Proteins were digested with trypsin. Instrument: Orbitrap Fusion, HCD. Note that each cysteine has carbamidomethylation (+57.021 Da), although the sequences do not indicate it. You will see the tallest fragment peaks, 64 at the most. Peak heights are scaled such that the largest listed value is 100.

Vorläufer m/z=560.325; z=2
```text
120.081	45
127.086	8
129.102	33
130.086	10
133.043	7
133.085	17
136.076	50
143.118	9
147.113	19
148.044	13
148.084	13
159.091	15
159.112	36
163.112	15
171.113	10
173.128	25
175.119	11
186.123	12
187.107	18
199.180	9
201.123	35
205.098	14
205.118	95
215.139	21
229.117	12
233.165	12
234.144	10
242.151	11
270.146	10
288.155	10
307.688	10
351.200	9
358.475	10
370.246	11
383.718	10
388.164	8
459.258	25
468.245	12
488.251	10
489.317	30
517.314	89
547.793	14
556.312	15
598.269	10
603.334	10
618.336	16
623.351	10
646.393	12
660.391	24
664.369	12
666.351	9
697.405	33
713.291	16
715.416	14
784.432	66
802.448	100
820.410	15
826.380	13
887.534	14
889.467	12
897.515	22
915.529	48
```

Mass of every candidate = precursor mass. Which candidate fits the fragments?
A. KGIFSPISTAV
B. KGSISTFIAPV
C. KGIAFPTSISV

It is C, KGIAFPTSISV.

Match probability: 99%
Ion assignments: 802.45 -> b8 | 205.12 -> y2 | 517.31 -> b5 | 784.43 -> b8-H2O | 915.53 -> b9 | 120.08 -> imm(F) | 201.12 -> int. SI | 697.41 -> b7-H2O | 489.32 -> a5 | 173.13 -> int. SI-CO | 897.52 -> b9-H2O | 187.11 -> y2-H2O | 887.53 -> a9 | 715.42 -> b7 | 186.12 -> b2 | 370.25 -> b4 | 242.15 -> int. GIA | 603.33 -> y6 | 307.69 -> b6++ | 171.11 -> int. GI | 288.16 -> int. SIS | 270.15 -> int. SIS-H2O | 143.12 -> int. GI-CO